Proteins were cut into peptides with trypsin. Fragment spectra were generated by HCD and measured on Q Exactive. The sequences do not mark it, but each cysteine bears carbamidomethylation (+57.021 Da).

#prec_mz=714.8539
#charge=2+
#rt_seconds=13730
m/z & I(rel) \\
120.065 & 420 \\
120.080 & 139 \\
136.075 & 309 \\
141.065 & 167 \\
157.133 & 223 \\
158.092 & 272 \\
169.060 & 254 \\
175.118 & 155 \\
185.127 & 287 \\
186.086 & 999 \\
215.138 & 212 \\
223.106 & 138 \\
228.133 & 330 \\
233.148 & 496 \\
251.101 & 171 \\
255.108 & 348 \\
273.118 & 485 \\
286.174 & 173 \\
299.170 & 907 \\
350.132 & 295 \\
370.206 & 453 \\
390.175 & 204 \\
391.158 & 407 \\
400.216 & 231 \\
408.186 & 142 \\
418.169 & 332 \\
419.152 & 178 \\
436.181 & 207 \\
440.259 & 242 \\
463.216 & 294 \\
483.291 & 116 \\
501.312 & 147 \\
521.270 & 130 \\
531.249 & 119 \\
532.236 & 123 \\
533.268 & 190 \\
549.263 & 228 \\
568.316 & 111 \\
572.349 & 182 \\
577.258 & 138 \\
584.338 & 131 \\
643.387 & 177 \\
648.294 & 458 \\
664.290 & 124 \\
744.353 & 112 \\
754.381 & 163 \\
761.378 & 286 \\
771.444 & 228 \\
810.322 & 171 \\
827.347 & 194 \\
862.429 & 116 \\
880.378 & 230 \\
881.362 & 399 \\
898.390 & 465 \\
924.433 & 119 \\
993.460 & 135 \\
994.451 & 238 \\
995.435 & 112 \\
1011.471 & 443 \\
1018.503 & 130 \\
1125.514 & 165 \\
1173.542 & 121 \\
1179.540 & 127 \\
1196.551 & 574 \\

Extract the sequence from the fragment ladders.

The precursor, m/z 714.8539 with charge state 2+, has neutral mass 1427.693 Da.

b series, read from the N-terminus, beginning at a proton (1.007):
b2 186.086: +185.079 = a gap that fits A + N, or G + Q (order open)
b3 273.118: +87.032 = S
b4 436.181: +163.063 = Y
b5 549.263: +113.082 = L/I
b6 664.290: +115.027 = D
b7 827.347: +163.057 = Y
b8 898.390: +71.043 = A
b9 1011.471: +113.081 = L/I
b10 1125.514: +114.043 = N
b11 1196.551: +71.037 = A
Last b ion to whole peptide (MH+, less water): 214.14 = a gap that fits L/I + T (order open)

Sequence with mass gaps: (185.079 Da)SYLDYALNA(214.14 Da). Each L may be isoleucine.

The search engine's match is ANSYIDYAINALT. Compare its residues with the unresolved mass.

The gap of 185.079 is AN, calculated 185.080.
The gap of 214.14 is LT, calculated 214.132.
The peptide's calculated mass is 1427.693 Da.

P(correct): 99%
Ions assigned: 186.086 -> b2, 299.170 -> internal AIN, 1196.551 -> b11, 233.148 -> y2, 273.118 -> b3, 898.390 -> b8, 370.206 -> internal AINA, 1011.471 -> b9, 120.065 -> y1, 881.362 -> b8-NH3, 255.108 -> b3-H2O, 418.169 -> b4-H2O, 228.133 -> internal IN, 136.075 -> Imm-Y, 350.132 -> internal DYA, 463.216 -> internal IDYA, 185.127 -> internal AI, 158.092 -> a2, 169.060 -> b2-NH3, 994.451 -> b9-NH3, 400.216 -> y4-H2O, 880.378 -> b8-H2O, 549.263 -> b5, 157.133 -> internal AI-CO, 215.138 -> y2-H2O, 436.181 -> b4, 827.347 -> b7, 419.152 -> b4-NH3, 286.174 -> y3-H2O, 251.101 -> internal SY, 810.322 -> b7-NH3, 1125.514 -> b10, 408.186 -> a4, 223.106 -> internal SY-CO, 993.460 -> b9-H2O, 584.338 -> y6-H2O, 521.270 -> a5, 664.290 -> b6, 532.236 -> b5-NH3, 531.249 -> b5-H2O, 862.429 -> y8-H2O